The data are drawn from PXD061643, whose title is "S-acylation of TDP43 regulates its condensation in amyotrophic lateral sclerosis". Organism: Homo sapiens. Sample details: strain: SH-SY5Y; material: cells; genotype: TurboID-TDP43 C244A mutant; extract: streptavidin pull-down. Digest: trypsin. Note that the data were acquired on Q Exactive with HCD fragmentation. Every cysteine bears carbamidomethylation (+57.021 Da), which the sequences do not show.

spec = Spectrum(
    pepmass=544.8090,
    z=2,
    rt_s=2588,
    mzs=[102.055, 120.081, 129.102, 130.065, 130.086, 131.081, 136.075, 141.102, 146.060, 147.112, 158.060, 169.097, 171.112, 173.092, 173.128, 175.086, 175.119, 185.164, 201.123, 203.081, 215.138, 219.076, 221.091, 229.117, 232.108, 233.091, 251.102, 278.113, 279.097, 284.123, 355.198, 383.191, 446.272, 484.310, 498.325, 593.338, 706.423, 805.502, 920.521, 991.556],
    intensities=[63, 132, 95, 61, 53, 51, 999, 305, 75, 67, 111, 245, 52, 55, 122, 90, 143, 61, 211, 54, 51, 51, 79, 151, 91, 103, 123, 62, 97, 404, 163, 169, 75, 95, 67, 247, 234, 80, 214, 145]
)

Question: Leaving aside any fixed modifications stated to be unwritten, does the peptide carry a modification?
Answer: No, none.

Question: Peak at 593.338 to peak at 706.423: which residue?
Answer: gap=113.085; residue=leucine or isoleucine (L/I); residue mass=113.084

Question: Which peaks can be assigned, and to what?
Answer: y1 +R 175.119; y4 +ATV 446.272; y5 +F 593.338; y6 +I 706.423; y8 +DV 920.521; y9 +A 991.556; b2 +PA 169.097; b3 +D 284.123; b4 +V 383.191; a2 141.102; a4 355.198; internal-AT 173.092; internal-TV-CO 173.128; internal-TV 201.123; imm(F) 120.081

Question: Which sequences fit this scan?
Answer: PADVIFATVR
Match probability: 0.99
Also possible: nothing close

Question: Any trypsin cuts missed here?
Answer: No missed cleavages.

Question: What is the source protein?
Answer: DNA replication licensing factor MCM7 (MCM7, P33993), residues 657 to 666.

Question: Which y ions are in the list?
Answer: y1, y4, y5, y6, y8 and y9.

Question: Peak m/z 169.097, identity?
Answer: Assignment for m/z 169.097: b2, i.e. the first 2 residues (PA), charge 1+.